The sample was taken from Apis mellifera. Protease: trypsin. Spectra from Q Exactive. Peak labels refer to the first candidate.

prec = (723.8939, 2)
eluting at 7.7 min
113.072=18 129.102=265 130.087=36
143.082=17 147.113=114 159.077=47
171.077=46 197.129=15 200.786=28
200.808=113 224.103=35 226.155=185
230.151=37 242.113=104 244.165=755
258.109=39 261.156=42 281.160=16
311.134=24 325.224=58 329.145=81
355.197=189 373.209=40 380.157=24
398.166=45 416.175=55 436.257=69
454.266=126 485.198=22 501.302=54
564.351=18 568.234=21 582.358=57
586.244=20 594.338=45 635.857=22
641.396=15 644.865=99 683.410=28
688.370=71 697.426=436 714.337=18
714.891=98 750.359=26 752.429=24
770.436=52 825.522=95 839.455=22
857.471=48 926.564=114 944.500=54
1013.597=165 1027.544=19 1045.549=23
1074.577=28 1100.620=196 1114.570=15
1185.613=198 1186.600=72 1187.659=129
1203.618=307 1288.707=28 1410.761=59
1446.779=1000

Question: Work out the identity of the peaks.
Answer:
y(1): 147.113
y(2): 244.165
y(3): 373.209
y(4): 501.302
y(6): 697.426
y(7): 825.522
y(8): 926.564
y(9): 1013.597
y(10): 1100.620
y(11): 1187.659
y(11)^2: 594.338
y(12): 1288.707
y(12)^2: 644.865
y(13)^2: 688.370
b(2): 159.077
b(8): 750.359
b(11): 1074.577
b(12): 1203.618
y(1)-H2O: 129.102
y(1)-NH3: 130.087
y(2)-H2O: 226.155
y(3)-H2O: 355.197
y(5)-H2O: 582.358
y(12)-H2O^2: 635.857
b(3)-H2O: 242.113
b(4)-H2O: 329.145
b(5)-H2O: 416.175
b(12)-H2O: 1185.613
b(12)-NH3: 1186.600
prec-H2O^2: 714.891
prec: 1446.779
int PV: 197.129
int TK: 230.151
int KPV: 325.224
int PVKE: 454.266

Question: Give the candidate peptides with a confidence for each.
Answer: ASTSSSTKPVKEPK
Confidence: almost certain

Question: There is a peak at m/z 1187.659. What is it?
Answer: The annotation at m/z 1187.659 is y(11), which stands for the last 11 residues (SSSTKPVKEPK), charge 1+.